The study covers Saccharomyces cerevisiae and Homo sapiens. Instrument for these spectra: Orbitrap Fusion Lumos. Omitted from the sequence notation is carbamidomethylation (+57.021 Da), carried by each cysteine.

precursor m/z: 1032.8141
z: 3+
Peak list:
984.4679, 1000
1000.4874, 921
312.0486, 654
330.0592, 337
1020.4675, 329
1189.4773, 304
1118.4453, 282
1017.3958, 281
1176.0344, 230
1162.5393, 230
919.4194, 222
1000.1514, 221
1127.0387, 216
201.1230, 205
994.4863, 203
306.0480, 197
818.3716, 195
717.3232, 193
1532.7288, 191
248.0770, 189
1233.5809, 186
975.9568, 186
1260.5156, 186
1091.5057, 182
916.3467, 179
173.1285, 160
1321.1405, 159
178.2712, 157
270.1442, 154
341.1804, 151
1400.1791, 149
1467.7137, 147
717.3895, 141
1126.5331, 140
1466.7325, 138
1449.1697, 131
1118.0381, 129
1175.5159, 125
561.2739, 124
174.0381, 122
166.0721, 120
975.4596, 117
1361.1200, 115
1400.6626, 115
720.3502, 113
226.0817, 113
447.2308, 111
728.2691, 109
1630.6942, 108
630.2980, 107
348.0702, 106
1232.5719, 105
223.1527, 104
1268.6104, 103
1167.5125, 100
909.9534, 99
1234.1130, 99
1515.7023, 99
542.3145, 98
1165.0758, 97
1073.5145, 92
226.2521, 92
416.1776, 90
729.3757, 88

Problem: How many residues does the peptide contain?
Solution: The peptide is 31 residues long.

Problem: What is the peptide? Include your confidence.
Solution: VTSASSTISNTSTKTPTTAAATTTSS[Phospho]NANSR (95%)

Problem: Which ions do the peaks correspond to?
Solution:
m/z 173.1285: a2
m/z 201.1230: b2
m/z 270.1442: b3-H2O
m/z 341.1804: b4-H2O
m/z 447.2308: y4
m/z 561.2739: y5
m/z 630.2980: y6-H3PO4
m/z 717.3232: y7-H3PO4
m/z 728.2691: y6
m/z 729.3757: b8-H2O
m/z 818.3716: y8-H3PO4
m/z 909.9534: b19-H2O++
m/z 916.3467: y8
m/z 919.4194: y9-H3PO4
m/z 1000.1514: precursor-H3PO4+++
m/z 1017.3958: y9
m/z 1020.4675: y10-H3PO4
m/z 1091.5057: y11-H3PO4
m/z 1118.4453: y10
m/z 1126.5331: y23-H3PO4++
m/z 1127.0387: y23-H3PO4++ M+1
m/z 1162.5393: y12-H3PO4
m/z 1175.5159: y23++
m/z 1176.0344: y23++ M+1
m/z 1189.4773: y11
m/z 1233.5809: y13-H3PO4
m/z 1260.5156: y12
m/z 1361.1200: b28++
m/z 1466.7325: b15
m/z 1467.7137: b15 M+1
m/z 1532.7288: y16-H3PO4
m/z 1630.6942: y16

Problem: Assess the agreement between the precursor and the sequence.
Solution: Calculated m/z 1032.8158 implies an error of -1.6 ppm.